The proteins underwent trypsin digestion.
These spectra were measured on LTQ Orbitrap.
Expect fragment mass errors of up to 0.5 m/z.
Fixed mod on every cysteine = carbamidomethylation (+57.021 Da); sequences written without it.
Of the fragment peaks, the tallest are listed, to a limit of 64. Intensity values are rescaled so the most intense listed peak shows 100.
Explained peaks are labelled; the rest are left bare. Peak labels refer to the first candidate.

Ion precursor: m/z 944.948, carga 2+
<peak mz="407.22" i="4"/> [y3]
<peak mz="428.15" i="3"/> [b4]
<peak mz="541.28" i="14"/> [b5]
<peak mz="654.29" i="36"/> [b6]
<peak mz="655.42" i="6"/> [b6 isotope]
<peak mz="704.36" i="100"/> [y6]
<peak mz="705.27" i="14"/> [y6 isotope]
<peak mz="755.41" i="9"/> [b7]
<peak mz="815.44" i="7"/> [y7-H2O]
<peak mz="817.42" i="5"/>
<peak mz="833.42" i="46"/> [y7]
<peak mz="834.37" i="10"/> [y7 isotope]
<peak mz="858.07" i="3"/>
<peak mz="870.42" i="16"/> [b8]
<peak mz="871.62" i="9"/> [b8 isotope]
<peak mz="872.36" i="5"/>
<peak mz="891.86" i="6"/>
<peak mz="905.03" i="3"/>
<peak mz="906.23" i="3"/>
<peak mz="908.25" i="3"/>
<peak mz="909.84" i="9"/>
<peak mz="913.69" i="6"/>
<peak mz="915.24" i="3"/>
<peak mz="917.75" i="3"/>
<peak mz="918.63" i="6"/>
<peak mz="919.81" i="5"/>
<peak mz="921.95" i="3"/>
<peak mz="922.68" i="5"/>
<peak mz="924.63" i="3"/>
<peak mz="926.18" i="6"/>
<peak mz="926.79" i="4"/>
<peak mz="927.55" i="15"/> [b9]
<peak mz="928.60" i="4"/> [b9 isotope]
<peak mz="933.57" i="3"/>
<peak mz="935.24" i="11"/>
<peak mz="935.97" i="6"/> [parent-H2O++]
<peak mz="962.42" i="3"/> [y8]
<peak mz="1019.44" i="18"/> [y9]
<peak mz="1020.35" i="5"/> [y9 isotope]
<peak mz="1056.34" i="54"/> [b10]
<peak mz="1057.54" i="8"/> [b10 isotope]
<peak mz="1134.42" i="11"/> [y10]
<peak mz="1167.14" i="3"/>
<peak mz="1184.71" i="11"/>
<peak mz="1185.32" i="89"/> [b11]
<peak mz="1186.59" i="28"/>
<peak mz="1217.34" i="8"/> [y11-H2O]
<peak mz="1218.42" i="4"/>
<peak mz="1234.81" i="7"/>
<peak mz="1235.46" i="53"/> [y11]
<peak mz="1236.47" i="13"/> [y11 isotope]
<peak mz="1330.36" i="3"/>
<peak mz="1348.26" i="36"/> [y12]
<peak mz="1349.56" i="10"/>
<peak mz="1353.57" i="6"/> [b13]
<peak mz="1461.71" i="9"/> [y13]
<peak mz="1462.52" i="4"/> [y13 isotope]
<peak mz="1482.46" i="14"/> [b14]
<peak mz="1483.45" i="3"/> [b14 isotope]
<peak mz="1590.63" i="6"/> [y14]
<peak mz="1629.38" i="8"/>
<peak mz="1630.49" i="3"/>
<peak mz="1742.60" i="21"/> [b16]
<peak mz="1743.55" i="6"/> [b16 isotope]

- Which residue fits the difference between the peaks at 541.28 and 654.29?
  The difference is 113.01, which corresponds to leucine or isoleucine (L/I), residue mass 113.08.

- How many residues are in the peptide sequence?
  17 residues.

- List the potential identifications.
  AQVEIITDGEEPAEM(ox)IQ
Match confidence: 0.99

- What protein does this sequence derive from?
  Macrophage-capping protein (Capg, P24452), residues 208 to 224.

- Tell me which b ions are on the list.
  b4, b5, b6, b7, b8, b9, b10, b11, b13, b14 and b16.